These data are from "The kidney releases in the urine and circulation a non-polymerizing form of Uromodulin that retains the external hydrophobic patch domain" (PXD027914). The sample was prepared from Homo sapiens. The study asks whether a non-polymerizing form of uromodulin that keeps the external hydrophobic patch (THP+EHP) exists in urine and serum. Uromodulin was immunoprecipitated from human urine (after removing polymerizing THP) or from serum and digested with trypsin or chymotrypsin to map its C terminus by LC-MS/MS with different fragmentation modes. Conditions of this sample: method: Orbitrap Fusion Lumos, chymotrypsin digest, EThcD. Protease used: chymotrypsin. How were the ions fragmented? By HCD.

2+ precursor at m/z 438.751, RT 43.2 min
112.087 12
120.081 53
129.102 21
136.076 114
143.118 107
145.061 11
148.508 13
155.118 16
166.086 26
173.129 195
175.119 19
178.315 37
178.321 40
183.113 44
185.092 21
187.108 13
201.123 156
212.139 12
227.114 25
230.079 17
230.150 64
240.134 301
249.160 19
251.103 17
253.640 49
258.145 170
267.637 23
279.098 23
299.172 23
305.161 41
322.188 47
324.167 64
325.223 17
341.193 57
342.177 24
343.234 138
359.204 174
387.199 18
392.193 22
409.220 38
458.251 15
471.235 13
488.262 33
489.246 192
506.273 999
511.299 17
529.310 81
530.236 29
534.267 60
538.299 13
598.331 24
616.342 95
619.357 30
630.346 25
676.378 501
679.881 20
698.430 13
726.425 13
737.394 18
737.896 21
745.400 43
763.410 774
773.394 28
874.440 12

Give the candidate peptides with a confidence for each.
ISGIPSRF
How sure: high
Close rivals: none

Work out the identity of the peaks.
[(506.27, "y4"), (763.41, "y7"), (676.38, "y6"), (240.13, "b3-H2O"), (173.13, "a2"), (489.25, "y4-NH3"), (258.15, "b3"), (201.12, "b2"), (230.15, "a3"), (341.19, "int. PSR"), (120.08, "immonium F"), (253.64, "y4(2+)"), (322.19, "y2"), (183.11, "b2-H2O"), (745.40, "y7-H2O"), (305.16, "y2-NH3"), (409.22, "y3"), (488.26, "y4-H2O"), (619.36, "y5"), (166.09, "y1"), (392.19, "y3-NH3"), (185.09, "int. PS"), (112.09, "immonium R-NH3"), (145.06, "int. SG")]

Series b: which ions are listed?
b2 and b3.

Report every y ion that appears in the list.
y1, y2, y3, y4, y5, y6 and y7.